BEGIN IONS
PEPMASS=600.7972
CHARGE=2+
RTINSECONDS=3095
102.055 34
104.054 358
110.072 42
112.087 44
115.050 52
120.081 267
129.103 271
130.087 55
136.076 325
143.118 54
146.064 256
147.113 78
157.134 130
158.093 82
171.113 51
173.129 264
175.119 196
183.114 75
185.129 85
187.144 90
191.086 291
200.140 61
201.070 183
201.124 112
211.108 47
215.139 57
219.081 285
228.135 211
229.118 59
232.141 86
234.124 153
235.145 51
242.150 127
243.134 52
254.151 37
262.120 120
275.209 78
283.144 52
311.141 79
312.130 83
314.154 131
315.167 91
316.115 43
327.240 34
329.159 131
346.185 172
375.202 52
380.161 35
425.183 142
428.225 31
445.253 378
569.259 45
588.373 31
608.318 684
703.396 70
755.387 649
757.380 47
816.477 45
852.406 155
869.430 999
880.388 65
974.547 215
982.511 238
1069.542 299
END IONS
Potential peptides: {"MSINFYVNGR": "secure"}
Mods: none; Chemical formula: C53H81N15O15S; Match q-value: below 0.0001; Observed mass: 1199.580 Da; Order not fixed by the main ion series: none
Fragment assignments: immonium M = 104.054 | immonium R-NH3 = 112.087 | immonium F = 120.081 | immonium Y = 136.076 | y1-NH3 = 158.093 | internal-SI-CO = 173.129 | y1 = 175.119 | internal-SI-H2O = 183.114 | a2 = 191.086 | internal-IN-CO = 200.140 | b2-H2O = 201.070 | internal-SI = 201.124 | b2 = 219.081 | internal-IN = 228.135 | y2 = 232.141 | internal-NF-CO = 234.124 | internal-NF = 262.120 | internal-FY-CO = 283.144 | internal-FY = 311.141 | b3-H2O = 314.154 | internal-SIN = 315.167 | y3-NH3 = 329.159 | y3 = 346.185 | internal-INF = 375.202 | internal-NFY = 425.183 | y4-NH3 = 428.225 | y4 = 445.253 | y5 = 608.318 | y6 = 755.387 | y7-NH3 = 852.406 | y7 = 869.430 | y8 = 982.511 | y9 = 1069.542

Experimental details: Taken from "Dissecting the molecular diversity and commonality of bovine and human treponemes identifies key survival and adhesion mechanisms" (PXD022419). The sample: material: cell pellet. Proteins were cut into peptides with trypsin. Analysis was carried out on Q Exactive.